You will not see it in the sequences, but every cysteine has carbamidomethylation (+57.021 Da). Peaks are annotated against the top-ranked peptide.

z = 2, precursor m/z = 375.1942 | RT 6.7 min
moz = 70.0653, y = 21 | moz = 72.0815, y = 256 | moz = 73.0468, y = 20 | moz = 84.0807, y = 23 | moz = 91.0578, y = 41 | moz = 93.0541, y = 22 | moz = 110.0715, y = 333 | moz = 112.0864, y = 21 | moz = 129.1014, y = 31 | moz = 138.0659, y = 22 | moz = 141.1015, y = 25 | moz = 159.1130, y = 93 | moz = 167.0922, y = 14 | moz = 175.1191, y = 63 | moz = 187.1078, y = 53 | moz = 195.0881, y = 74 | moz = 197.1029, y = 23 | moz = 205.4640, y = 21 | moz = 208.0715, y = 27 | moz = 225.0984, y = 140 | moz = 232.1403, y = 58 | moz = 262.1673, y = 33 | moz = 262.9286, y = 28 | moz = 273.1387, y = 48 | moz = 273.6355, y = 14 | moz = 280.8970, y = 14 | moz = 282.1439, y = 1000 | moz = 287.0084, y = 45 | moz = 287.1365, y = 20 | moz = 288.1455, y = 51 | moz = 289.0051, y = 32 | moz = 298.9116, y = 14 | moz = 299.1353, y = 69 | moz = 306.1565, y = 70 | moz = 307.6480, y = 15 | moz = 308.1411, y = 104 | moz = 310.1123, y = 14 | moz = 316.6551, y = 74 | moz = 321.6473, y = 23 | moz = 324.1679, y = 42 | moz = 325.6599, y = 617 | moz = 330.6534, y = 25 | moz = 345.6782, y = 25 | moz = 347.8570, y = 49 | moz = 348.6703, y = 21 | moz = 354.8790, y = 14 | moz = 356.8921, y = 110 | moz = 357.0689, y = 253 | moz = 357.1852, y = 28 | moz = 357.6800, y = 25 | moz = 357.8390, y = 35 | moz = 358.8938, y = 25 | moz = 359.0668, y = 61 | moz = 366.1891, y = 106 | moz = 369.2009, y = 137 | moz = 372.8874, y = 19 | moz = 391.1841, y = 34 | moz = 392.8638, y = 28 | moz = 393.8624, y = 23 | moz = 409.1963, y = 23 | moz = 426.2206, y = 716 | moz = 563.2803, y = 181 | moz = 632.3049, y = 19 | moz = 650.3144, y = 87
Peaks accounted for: y1 +R 175.1191; y2 +G 232.1403; y3 +H 369.2009; y4 +G 426.2206; y5 +H 563.2803; y5++ 282.1439; y6 +S 650.3144; y6++ 325.6599; b2 +VS 187.1078; b3 +H 324.1679; y4-NH3 409.1963; y6-H2O 632.3049; y6-H2O++ 316.6551; b3-H2O 306.1565; a2 159.1130; precursor-H2O++ 366.1891; HG-CO internal 167.0922; HG internal 195.0881; SH-CO internal 197.1029; SH internal 225.0984; immonium V 72.0815; immonium H 110.0715; immonium R-NH3 112.0864
Assignment: VSHGHGR
Estimated probability: 99%
Alternative assignments: none
PTMs: none
Molecular formula: C30H48N14O9
Theoretical neutral mass: 748.3729 Da
Precursor mass error: +1.3 ppm
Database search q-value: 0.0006
Protein match: Large ribosomal subunit protein uL15 (RPL27A, P46776)
Termini: one end was not made by the enzyme
Stretches of unproven order: none

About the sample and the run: Taxonomy: Homo sapiens. Protease used: trypsin. The mass spectrometer used was Q Exactive HF, with HCD as the fragmentation method.